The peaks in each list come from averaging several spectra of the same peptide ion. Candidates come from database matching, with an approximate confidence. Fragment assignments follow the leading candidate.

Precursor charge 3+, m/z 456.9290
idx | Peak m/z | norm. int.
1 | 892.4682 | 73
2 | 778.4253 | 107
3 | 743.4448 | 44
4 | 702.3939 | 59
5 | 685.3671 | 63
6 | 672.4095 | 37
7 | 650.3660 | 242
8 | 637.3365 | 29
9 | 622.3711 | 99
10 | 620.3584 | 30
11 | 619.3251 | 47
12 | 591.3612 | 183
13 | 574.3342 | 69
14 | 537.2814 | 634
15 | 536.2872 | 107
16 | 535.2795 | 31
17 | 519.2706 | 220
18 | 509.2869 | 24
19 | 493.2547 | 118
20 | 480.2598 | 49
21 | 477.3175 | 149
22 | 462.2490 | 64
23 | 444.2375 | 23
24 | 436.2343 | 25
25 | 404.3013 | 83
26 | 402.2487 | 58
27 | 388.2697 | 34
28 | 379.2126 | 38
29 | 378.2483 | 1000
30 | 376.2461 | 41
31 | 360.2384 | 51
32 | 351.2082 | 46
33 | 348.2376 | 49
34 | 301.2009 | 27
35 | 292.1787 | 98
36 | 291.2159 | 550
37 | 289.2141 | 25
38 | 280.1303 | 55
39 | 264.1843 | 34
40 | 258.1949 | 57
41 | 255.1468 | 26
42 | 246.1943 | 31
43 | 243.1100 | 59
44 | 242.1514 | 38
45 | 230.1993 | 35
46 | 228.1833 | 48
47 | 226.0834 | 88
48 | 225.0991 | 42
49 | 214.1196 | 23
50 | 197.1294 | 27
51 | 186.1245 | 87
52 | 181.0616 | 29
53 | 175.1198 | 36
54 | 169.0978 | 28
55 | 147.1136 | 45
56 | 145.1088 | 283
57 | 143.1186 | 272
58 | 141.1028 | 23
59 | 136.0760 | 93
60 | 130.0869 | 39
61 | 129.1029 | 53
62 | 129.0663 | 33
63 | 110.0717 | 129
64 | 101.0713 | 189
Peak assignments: 291.2159 -> y1 +K(+144.10); 378.2483 -> y2 +S; 477.3175 -> y3 +V; 591.3612 -> y4 +N; 292.1787 -> b1 +(+144.10)-F; 379.2126 -> b2 +S; 480.2598 -> b3 +T; 537.2814 -> b4 +G; 650.3660 -> b5 +I; 778.4253 -> b6 +Q; 892.4682 -> b7 +N; 360.2384 -> y2-H2O; 574.3342 -> y4-NH3; 702.3939 -> y5-NH3; 462.2490 -> b3-H2O; 519.2706 -> b4-H2O; 264.1843 -> a1; 509.2869 -> a4; 622.3711 -> a5; 186.1245 -> int NV-CO; 214.1196 -> int NV; 242.1514 -> int IQ; 243.1100 -> int QN; 101.0713 -> Q immonium; 145.1088 -> tag ion
Leading candidate: (+144.10)-FSTGIQNVSK(+144.10)
Estimated confidence: 0.99
Modifications: an iTRAQ 4-plex tag on the N-terminus and an iTRAQ 4-plex tag on K10; Molecular formula: C55[13C]6H101N15[15N]2O18; Calculated mass: 1367.7652 Da; Matched intensity: 68%; Source protein: Triosephosphate isomerase (TPI, Q7KQM0)

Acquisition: The sample was prepared from Plasmodium falciparum. Precursor fragmentation: HCD.